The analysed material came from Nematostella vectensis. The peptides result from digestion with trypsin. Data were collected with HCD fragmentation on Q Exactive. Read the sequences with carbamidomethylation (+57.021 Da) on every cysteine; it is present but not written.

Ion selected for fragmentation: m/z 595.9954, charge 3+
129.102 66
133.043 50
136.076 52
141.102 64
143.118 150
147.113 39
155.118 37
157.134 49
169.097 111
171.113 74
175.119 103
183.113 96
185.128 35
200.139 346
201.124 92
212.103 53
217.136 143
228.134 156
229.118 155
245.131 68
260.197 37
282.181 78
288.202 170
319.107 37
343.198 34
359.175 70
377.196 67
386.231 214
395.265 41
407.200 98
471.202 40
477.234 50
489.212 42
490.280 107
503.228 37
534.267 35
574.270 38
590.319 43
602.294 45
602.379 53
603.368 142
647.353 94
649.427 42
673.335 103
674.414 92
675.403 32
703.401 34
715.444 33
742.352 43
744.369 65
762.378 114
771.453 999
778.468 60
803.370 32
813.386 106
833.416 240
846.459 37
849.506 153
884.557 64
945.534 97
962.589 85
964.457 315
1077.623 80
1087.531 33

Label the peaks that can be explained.
mz,ion
175.119,y1
377.196,y3
490.280,y4
603.368,y5
771.453,y7
386.231,y7^2+
171.113,b2
489.212,b5
602.294,b6
673.335,b7
744.369,b8
471.202,b5-18
813.386,b9-18
143.118,a2
590.319,precursor-17^3+
282.181,int(ALP)
319.107,int(CSA)
343.198,int(SALA)
395.265,int(LPAL)
133.043,imm C(cam)

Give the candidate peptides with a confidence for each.
1) AVCSALAASALPALIMAR | secure

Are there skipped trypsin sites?
No missed cleavages.

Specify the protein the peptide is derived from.
Large ribosomal subunit protein uL4 C-terminal domain-containing protein (NEMVEDRAFT_v1g237610, A7SZ61), residues 121 to 138.

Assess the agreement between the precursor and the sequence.
The expected m/z is 595.9953, making the error +0.2 ppm.

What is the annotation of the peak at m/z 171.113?
The identity of the m/z 171.113 peak is b2: the first 2 residues (AV), charge 1+.